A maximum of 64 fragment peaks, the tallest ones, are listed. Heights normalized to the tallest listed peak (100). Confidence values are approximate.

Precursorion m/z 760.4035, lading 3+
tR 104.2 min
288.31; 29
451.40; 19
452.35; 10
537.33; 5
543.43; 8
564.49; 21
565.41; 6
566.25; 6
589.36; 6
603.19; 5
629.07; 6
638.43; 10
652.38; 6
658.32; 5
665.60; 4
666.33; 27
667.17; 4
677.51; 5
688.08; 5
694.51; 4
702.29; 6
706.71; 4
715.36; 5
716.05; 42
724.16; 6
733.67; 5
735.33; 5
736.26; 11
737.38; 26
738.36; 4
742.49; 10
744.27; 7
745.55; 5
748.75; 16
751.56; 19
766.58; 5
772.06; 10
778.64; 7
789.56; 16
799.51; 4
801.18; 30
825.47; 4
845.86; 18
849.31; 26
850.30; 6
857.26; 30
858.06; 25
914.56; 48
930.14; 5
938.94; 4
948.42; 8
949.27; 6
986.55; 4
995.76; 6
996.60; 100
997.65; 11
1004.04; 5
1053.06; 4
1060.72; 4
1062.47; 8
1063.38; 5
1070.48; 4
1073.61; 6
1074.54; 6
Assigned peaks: [(288.31, "y2 +LR"), (702.29, "y5 +IWD"), (849.31, "y6 +F"), (948.42, "y7 +V"), (543.43, "y8++ +H"), (772.06, "y12++"), (857.26, "y14++ +AV"), (638.43, "b3 +[+304.2071]-YVA"), (737.38, "b4 +V"), (666.33, "b9++"), (716.05, "b10++ +V"), (789.56, "b11++ +F"), (845.86, "b12++ +I"), (938.94, "b13++ +W"), (996.60, "b14++ +D"), (1053.06, "b15++ +L"), (738.36, "b4 M+1"), (850.30, "y6 M+1"), (949.27, "y7 M+1")]
Match: [+304.2071]-YVAVPAC[+57.0215]EHVFIWDLR (confidence 0.99)
Monoisotopic mass: 2278.1893 Da
Mass error: -0.3 ppm
Bond coverage: 11 of 15
Taxon: Homo sapiens
Precursor neutral mass: 2278.189 Da
Residues whose order the peaks leave open: Y1-V2, P5-E8

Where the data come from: The sample analysed here came from Homo sapiens. Sample conditions: material: cultured cells; health: pancreatic ductal adenocarcinoma (KRAS mutant); extract: total peptides (global proteome); multiplexed conditions: SCH772984 1 uM vs vehicle (DMSO), 1 h and 24 h; fraction: 15. Peptides were generated by digestion with trypsin. Fragmentation by CID; spectra measured on Orbitrap Fusion Lumos. MS2 resolution: low (0.5 m/z tolerance).